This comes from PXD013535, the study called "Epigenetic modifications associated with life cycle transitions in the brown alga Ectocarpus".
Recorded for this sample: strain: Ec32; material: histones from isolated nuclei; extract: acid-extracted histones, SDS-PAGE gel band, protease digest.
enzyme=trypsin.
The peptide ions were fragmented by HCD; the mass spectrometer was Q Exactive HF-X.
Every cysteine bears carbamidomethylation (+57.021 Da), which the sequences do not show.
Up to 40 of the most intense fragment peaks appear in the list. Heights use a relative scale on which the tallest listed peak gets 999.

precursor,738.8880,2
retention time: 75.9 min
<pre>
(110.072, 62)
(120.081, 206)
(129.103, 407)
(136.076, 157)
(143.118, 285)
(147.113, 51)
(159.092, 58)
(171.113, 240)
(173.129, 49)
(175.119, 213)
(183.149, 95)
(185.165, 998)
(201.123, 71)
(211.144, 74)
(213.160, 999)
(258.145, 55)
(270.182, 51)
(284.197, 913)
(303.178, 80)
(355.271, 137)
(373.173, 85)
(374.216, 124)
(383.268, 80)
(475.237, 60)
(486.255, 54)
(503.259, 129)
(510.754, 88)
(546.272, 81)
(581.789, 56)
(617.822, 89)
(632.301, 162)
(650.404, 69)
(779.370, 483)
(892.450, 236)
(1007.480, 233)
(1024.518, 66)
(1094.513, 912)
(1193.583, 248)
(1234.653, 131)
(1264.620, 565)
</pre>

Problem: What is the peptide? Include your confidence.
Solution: LVAVSDIFEEAGAR, probability 0.99

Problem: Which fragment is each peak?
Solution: y1 = 175.119; y3 = 303.178; y4 = 374.216; y5 = 503.259; y6 = 632.301; y7 = 779.370; y8 = 892.450; y9 = 1007.480; y10 = 1094.513; y11 = 1193.583; y12 = 1264.620; b2 = 213.160; b3 = 284.197; b4 = 383.268; a2 = 185.165; a4 = 355.271; int VA-CO = 143.118; int VA = 171.113; int AVS = 258.145; int VAV = 270.182; int AVSD = 373.173; immonium F = 120.081

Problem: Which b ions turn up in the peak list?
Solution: b2, b3 and b4.

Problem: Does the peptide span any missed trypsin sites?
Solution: No.